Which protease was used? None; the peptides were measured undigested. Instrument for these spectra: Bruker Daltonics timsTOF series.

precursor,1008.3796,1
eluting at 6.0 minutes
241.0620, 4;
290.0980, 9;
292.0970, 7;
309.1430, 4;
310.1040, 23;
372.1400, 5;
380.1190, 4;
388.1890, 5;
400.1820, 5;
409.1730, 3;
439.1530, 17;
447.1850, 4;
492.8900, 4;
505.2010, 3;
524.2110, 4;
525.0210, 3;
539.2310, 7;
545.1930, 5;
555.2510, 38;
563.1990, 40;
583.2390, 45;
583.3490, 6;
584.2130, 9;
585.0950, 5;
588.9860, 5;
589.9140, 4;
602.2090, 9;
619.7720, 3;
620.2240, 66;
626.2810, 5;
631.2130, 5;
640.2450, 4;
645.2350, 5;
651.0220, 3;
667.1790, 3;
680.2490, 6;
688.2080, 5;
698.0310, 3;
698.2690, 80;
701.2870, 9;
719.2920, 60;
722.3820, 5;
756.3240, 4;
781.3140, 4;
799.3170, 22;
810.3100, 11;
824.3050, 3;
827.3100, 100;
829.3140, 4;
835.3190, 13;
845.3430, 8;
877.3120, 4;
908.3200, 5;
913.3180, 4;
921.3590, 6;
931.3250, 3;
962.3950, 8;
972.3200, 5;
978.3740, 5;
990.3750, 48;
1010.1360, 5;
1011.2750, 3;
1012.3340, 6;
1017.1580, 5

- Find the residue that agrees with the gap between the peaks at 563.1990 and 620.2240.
  Delta = 57.0250; match: glycine (G) (residue mass 57.0215).

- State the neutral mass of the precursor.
  Using (m/z − 1.00728) × 1, the mass is 1007.372 Da.

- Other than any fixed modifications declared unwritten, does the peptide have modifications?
  No.

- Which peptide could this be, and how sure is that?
  1. SSDVGHDEY (prob. 99%)

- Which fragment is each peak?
  b3 = 290.10, DVGH internal = 409.17, GHDE internal = 439.15, y4-H2O = 545.19, a6 = 555.25, y4 = 563.20, b6 = 583.24, y5-H2O = 602.21, y5 = 620.22, b7-H2O = 680.25, b7 = 698.27, y6-H2O = 701.29, y6 = 719.29, a8 = 799.32, b8 = 827.31, y8 = 921.36, precursor-H2O = 990.38

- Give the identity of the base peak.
  The peak at m/z 827.3100 is assigned to b8, which represents the first 8 residues (SSDVGHDE), charge 1+.